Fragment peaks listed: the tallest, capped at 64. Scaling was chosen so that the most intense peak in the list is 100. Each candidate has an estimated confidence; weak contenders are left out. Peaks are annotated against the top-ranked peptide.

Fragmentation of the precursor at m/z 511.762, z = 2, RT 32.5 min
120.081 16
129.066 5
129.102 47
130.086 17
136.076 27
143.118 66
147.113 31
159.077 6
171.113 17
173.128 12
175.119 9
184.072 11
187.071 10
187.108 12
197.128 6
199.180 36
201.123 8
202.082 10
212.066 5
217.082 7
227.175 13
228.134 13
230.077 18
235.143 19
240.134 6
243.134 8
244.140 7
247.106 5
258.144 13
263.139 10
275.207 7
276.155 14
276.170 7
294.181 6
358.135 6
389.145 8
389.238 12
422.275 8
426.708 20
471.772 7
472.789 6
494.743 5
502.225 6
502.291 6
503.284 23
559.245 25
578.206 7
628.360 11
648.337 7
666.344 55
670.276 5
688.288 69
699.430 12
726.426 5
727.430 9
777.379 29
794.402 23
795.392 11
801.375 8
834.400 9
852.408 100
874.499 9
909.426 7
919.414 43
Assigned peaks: 147.113 -> y1 +K, 275.207 -> y2 +K, 422.275 -> y3 +F, 666.344 -> y5 +ED, 795.392 -> y6 +E, 852.408 -> y7 +G, 426.708 -> y7^2, 171.113 -> b2 +GL, 228.134 -> b3 +G, 129.102 -> y1-18, 130.086 -> y1-17, 648.337 -> y5-18, 777.379 -> y6-18, 834.400 -> y7-18, 143.118 -> a2, 120.081 -> imm(F)
First choice: GLGEEDFKK - 99%
Theoretical neutral mass: 1021.5080 Da
Explained intensity: 43%
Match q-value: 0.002
Source protein: Serine hydroxymethyltransferase, cytosolic (SHM2, O13426)
Residues: 404-412
Taxon: Candida albicans
Probably mixed in: NDQYNLEK, 2+, precursor 512.24. Ions: 230.077 -> b2, 276.155 -> y2, 358.135 -> b3, 389.238 -> y3, 503.284 -> y4, 794.402 -> y6, 909.426 -> y7

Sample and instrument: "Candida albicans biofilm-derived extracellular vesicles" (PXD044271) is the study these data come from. The sample is from Candida albicans. Sample conditions: strain: SC5314; material: biofilm-derived extracellular vesicles; medium: RPMI 1640 with HEPES; time: 48 h biofilm growth. Protease: trypsin. MS instrument: Q Exactive HF.